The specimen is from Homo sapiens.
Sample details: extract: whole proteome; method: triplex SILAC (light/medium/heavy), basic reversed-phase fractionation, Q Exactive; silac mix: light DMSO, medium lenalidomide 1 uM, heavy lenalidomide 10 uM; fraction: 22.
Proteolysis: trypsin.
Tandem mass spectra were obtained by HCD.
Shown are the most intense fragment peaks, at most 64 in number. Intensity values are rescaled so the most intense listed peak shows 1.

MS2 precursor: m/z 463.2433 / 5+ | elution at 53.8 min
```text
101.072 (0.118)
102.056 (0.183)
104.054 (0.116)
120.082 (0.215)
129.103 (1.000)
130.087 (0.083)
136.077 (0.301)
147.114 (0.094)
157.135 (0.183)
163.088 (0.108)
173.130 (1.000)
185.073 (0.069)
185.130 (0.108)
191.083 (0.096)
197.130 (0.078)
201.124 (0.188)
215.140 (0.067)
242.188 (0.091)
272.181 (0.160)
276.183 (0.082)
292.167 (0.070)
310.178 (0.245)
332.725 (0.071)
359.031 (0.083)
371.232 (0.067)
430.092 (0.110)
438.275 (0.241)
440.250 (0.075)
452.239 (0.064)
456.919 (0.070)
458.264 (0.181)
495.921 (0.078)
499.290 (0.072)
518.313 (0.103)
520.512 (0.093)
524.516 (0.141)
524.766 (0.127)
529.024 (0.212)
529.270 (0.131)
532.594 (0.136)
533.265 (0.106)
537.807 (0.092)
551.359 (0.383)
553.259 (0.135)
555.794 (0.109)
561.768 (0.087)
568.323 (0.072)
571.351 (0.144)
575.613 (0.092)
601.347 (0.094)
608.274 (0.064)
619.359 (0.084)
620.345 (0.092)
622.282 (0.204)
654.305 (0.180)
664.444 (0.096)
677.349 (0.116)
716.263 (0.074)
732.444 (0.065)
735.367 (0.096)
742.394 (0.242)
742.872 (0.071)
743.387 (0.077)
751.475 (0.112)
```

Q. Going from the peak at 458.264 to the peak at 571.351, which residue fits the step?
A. The gap is 113.087, which matches leucine or isoleucine (L/I), residue mass 113.084.

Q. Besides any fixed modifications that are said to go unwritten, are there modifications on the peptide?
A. No, none.

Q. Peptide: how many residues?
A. 19 residues in total.

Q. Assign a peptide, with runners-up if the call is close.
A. SLKELQEMDKDDESLIKYK
Chance of being right: 99%

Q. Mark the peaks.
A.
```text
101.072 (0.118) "immonium Q"
102.056 (0.183) "immonium E"
104.054 (0.116) "immonium M"
120.082 (0.215) "?"
129.103 (1.000) "y1-H2O"
130.087 (0.083) "y1-NH3"
136.077 (0.301) "immonium Y"
147.114 (0.094) "y1"
157.135 (0.183) "?"
163.088 (0.108) "?"
173.130 (1.000) "a2"
185.073 (0.069) "?"
185.130 (0.108) "?"
191.083 (0.096) "?"
197.130 (0.078) "?"
201.124 (0.188) "b2"
215.140 (0.067) "?"
242.188 (0.091) "internal-LK"
272.181 (0.160) "?"
276.183 (0.082) "y4²⁺"
292.167 (0.070) "y2-H2O"
310.178 (0.245) "y2"
332.725 (0.071) "y5²⁺"
359.031 (0.083) "?"
371.232 (0.067) "internal-LKE"
430.092 (0.110) "?"
438.275 (0.241) "y3"
440.250 (0.075) "b4-H2O"
452.239 (0.064) "?"
456.919 (0.070) "?"
458.264 (0.181) "b4"
495.921 (0.078) "?"
499.290 (0.072) "internal-KELQ"
518.313 (0.103) "?"
520.512 (0.093) "?"
524.516 (0.141) "?"
524.766 (0.127) "?"
529.024 (0.212) "?"
529.270 (0.131) "?"
532.594 (0.136) "?"
533.265 (0.106) "?"
537.807 (0.092) "?"
551.359 (0.383) "y4"
553.259 (0.135) "?"
555.794 (0.109) "y9²⁺"
561.768 (0.087) "?"
568.323 (0.072) "?"
571.351 (0.144) "b5"
575.613 (0.092) "?"
601.347 (0.094) "?"
608.274 (0.064) "?"
619.359 (0.084) "?"
620.345 (0.092) "?"
622.282 (0.204) "?"
654.305 (0.180) "?"
664.444 (0.096) "y5"
677.349 (0.116) "y11²⁺"
716.263 (0.074) "?"
732.444 (0.065) "?"
735.367 (0.096) "?"
742.394 (0.242) "y18³⁺"
742.872 (0.071) "y12²⁺"
743.387 (0.077) "?"
751.475 (0.112) "y6"
```
Apparently also in the isolation window: RVYVTLTC(cam)AFR, 3+, precursor 462.59. Ions: 518.313 [b4], 553.259 [y4], 619.359 [b5], 654.305 [y5], 732.444 [b6]